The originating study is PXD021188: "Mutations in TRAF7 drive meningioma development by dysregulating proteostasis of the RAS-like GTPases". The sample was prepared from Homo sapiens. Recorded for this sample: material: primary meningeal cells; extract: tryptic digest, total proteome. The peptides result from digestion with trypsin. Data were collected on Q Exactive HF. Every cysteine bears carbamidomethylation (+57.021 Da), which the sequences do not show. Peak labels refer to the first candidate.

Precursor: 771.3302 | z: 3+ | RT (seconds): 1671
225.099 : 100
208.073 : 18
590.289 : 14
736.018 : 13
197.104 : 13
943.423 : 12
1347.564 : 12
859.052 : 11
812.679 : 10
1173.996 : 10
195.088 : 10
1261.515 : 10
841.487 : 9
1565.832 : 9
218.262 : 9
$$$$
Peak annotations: {"590.289": "y6", "943.423": "y9", "1347.564": "y13", "225.099": "b2", "197.104": "a2", "195.088": "HG internal"}
Best hit: SHSDASVGSHSSTESEHGSSSPR [60%]; alternatively something unlisted [40%]